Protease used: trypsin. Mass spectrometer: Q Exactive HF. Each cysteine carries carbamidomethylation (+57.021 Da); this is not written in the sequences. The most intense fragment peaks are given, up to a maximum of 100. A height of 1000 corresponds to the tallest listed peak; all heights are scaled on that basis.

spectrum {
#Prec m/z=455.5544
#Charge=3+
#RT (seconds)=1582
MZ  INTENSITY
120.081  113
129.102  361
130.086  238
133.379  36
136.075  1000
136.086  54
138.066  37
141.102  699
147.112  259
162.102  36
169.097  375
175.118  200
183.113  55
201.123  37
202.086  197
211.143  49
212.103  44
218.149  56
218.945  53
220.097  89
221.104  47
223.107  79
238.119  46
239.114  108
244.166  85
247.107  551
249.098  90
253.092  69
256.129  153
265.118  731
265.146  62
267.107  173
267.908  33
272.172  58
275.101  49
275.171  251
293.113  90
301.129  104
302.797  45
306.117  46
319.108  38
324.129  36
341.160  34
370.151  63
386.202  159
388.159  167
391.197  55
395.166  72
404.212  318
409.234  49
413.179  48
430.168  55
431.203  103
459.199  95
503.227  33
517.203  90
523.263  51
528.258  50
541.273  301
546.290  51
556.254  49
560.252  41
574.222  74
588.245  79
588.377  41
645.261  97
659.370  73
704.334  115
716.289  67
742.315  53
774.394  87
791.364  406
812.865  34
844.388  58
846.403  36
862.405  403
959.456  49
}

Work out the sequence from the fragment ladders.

Precursor m/z 455.5544 at 3+ works out to 1363.641 Da neutral mass.

y ladder, read from the C-terminal end, beginning with water plus a proton (19.018):
y1 147.112: +128.094 = K
y2 218.149: +71.037 = A
y3 275.171: +57.022 = G
y4 404.212: +129.041 = E
y5 541.273: +137.061 = H
y6 704.334: +163.061 = Y
y7 791.364: +87.030 = S
y8 862.405: +71.041 = A
y9 959.456: +97.051 = P
Final y -> MH+: 405.19 = an unresolved gap

Result: [gap 405.19]PASYHEGAK, incomplete where a mass is shown.

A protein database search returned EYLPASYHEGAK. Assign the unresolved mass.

The gap of 405.19 is EYL, calculated 405.190.
Calculated mass 1363.641 Da; observed 1363.641 Da.

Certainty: almost certain
Ions assigned: 147.112 -> y1+; 218.149 -> y2+; 275.171 -> y3+; 404.212 -> y4+; 541.273 -> y5+; 704.334 -> y6+; 791.364 -> y7+; 862.405 -> y8+; 959.456 -> y9+; 293.113 -> b2+; 129.102 -> y1-H2O+; 130.086 -> y1-NH3+; 201.123 -> y2-NH3+; 386.202 -> y4-H2O+; 523.263 -> y5-H2O+; 844.388 -> y8-H2O+; 528.258 -> y10-NH3++; 275.101 -> b2-H2O+; 265.118 -> a2+; 141.102 -> int PA-CO; 169.097 -> int PA; 211.143 -> int LP; 238.119 -> int PAS-H2O; 239.114 -> int HE-CO; 249.098 -> int HE-H2O; 256.129 -> int PAS; 267.107 -> int HE; 301.129 -> int YH; 306.117 -> int HEG-H2O; 324.129 -> int HEG; 370.151 -> int SYH-H2O; 388.159 -> int SYH; 395.166 -> int HEGA; 430.168 -> int YHE; 459.199 -> int ASYH; 517.203 -> int SYHE; 556.254 -> int PASYH; 136.075 -> Y immonium